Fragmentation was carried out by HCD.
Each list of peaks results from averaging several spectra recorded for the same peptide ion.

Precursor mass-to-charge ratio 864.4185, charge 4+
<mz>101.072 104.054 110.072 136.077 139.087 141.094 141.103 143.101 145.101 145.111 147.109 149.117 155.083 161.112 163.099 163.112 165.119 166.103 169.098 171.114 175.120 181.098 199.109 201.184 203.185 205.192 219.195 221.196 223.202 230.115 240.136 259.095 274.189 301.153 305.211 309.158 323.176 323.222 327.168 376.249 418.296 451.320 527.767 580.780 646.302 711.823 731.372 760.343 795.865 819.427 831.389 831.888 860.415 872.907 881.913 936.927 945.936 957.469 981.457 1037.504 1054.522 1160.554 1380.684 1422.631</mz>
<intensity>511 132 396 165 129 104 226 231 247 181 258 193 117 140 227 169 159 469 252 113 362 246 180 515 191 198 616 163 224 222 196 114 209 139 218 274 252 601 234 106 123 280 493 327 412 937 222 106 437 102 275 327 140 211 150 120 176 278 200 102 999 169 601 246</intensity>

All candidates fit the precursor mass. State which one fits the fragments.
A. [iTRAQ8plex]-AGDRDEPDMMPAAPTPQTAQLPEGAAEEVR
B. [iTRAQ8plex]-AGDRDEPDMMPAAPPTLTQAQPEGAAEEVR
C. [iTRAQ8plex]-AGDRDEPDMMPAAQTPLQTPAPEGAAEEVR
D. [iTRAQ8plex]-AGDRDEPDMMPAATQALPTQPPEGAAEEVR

Candidate D, [iTRAQ8plex]-AGDRDEPDMMPAATQALPTQPPEGAAEEVR. Matches among the b and y ions: 15 for A, 15 for B, 16 for C and 21 for D.

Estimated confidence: 99%
Fragment ions: 101.072 -> imm Q; 104.054 -> imm M; 141.103 -> internal PA-CO; 169.098 -> internal PA; 171.114 -> internal PT-CO; 175.120 -> y1; 181.098 -> internal PT-H2O; 199.109 -> internal PT; 230.115 -> internal TQ; 240.136 -> internal PAA; 259.095 -> internal EE; 274.189 -> y2; 301.153 -> internal ATQ; 305.211 -> cleaved tag; 309.158 -> internal PTQ-H2O; 323.176 -> internal QPP; 327.168 -> internal PTQ; 376.249 -> b1; 527.767 -> y10^2; 580.780 -> b8^2; 646.302 -> b9^2; 711.823 -> b10^2; 731.372 -> y7; 760.343 -> b11^2; 795.865 -> b12^2; 819.427 -> b5; 831.389 -> b13^2; 831.888 -> b13^2+i; 860.415 -> y8; 872.907 -> b14-H2O^2; 881.913 -> b14^2; 936.927 -> b15-H2O^2; 945.936 -> b15^2; 957.469 -> y9; 981.457 -> b16^2; 1037.504 -> y10-NH3; 1054.522 -> y10; 1160.554 -> b8; 1380.684 -> y13; 1422.631 -> b10